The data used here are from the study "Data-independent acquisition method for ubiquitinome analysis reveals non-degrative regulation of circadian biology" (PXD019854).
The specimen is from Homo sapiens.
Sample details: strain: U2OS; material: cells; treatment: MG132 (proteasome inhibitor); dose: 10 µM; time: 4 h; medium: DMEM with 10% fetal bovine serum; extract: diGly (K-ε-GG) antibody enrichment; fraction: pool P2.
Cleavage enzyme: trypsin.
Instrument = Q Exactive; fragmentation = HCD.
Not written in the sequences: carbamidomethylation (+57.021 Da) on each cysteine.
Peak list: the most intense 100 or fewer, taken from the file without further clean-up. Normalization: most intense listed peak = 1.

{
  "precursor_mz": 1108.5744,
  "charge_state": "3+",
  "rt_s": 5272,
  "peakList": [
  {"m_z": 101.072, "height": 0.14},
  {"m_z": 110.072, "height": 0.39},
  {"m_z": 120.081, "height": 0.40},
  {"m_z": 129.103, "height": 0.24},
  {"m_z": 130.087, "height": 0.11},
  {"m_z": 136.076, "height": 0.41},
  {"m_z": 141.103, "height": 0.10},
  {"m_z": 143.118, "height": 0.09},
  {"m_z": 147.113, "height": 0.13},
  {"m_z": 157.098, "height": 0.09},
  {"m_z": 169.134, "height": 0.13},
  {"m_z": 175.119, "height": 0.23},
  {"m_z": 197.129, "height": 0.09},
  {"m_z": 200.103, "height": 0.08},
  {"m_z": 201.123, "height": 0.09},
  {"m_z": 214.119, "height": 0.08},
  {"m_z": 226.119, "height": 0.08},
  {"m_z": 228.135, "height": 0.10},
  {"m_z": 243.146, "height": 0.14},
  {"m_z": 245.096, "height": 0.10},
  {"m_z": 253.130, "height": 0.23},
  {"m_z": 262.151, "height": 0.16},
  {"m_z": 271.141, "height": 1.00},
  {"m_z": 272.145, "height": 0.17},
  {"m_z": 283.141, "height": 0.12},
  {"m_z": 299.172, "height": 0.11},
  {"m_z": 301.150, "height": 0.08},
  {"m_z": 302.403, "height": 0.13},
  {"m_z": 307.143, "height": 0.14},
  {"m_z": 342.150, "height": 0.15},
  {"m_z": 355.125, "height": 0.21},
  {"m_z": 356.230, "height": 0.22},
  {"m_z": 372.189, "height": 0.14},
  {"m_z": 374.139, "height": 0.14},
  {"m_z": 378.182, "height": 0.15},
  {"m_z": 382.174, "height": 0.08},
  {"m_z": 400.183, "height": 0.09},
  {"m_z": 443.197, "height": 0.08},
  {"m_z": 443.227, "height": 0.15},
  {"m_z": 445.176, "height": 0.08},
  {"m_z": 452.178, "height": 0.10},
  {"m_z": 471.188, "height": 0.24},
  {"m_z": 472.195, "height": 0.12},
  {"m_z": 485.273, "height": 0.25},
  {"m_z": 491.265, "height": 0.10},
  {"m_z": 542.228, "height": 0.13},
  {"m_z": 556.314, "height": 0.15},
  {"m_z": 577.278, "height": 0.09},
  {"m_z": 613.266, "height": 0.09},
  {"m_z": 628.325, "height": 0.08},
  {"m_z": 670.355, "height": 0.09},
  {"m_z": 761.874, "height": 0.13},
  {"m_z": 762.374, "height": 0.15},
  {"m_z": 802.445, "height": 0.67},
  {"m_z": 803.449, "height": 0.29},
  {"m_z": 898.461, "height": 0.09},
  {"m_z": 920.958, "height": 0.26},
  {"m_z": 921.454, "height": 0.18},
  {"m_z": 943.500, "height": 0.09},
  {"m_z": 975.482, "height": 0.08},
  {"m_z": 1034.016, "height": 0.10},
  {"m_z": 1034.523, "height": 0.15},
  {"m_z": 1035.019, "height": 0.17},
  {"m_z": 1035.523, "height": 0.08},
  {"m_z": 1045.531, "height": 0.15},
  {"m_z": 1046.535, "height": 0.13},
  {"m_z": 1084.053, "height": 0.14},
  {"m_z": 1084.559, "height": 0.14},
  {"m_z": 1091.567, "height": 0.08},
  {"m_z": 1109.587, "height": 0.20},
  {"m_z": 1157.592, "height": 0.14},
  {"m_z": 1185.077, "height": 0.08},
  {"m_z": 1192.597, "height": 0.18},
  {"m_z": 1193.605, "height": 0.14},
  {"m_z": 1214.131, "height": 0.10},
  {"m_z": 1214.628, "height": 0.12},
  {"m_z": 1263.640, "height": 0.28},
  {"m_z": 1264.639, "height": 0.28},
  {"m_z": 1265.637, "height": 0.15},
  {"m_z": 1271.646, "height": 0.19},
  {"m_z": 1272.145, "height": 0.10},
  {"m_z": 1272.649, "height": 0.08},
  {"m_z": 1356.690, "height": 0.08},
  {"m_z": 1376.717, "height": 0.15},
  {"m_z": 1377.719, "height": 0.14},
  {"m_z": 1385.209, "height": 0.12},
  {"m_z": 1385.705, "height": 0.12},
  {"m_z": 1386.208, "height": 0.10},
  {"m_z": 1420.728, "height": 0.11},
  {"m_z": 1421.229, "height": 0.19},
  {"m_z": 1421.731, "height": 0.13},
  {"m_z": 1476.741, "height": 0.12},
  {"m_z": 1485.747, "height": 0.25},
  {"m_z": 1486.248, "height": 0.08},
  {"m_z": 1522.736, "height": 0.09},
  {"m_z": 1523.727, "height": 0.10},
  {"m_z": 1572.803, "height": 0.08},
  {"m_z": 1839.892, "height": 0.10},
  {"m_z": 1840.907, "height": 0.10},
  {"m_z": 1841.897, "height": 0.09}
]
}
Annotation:
110.072: H immonium
120.081: F immonium
175.119: y1
214.119: internal VGG
228.135: internal GGI
262.151: y2
299.172: internal AGGI
356.230: b2
443.227: internal K[+114.0429]EA
485.273: b3
556.314: b4
670.355: b6
802.445: y8
803.449: y8 iso1
898.461: b8
1034.016: y21++
1034.523: y21++ iso1
1035.019: y21++ iso2
1035.523: y21++ iso3
1045.531: y10
1046.535: y10 iso1
1192.597: y11
1193.605: y11 iso1
1263.640: y12
1264.639: y12 iso1
1265.637: y12 iso2
1376.717: y13
1377.719: y13 iso1
1839.892: y18
1840.907: y18 iso1
1841.897: y18 iso2
Leading candidate: IK[+114.0429]EAGGIDLFVGGIGPDGHIAFNEPGSSLVSR (prob. 0.99)
Elemental formula: C147H231N41O47; Intensity explained: 37%; From protein: Glucosamine-6-phosphate deaminase 2 (GNPDA2, Q8TDQ7); Position in protein: 125-156; Taxon: Homo sapiens; Observed mass: 3322.701 Da